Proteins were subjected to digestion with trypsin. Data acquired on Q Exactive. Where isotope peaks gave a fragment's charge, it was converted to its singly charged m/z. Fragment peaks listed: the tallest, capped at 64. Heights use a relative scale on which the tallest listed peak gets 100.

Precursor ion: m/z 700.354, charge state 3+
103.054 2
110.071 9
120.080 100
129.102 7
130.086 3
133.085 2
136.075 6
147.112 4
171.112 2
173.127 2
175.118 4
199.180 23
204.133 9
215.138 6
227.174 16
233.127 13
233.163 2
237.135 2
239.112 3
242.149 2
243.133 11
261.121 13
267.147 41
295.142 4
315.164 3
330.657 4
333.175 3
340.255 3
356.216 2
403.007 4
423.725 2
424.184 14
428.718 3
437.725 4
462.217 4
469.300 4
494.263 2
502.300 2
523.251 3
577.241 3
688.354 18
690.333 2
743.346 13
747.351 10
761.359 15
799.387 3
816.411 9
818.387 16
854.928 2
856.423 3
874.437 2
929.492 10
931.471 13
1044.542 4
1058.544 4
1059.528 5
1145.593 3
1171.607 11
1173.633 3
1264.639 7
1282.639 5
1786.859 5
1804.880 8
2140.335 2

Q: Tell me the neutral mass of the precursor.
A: It comes to 2098.040 Da, via (m/z − 1.00728) × 3.

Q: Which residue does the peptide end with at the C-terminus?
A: It is lysine (K).

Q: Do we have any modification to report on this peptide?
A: No reportable modification.

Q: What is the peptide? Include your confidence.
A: FFPYYVHTIIAGLDEEGK
P(correct): 99%
Not ruled out: none in contention

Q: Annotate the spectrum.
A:
immonium H: 110.071
immonium F: 120.080
y1-H2O+: 129.102
y1-NH3+: 130.086
immonium Y: 136.075
y1+: 147.112
int(GL): 171.112
int(II-CO): 199.180
y2+: 204.133
int(TI): 215.138
int(II): 227.174
int(PY-CO): 233.127
int(VH): 237.135
int(HT): 239.112
int(IAG): 242.149
int(PY): 261.121
a2+: 267.147
b2+: 295.142
y3-H2O+: 315.164
y3+: 333.175
int(PYY): 424.184
y4+: 462.217
int(PYYV): 523.251
y5+: 577.241
y6+: 690.333
y7+: 747.351
int(PYYVHT): 761.359
b6-H2O+: 799.387
y8+: 818.387
y9+: 931.471
y10+: 1044.542
y11+: 1145.593
y12-H2O+: 1264.639
y12+: 1282.639
y16+: 1804.880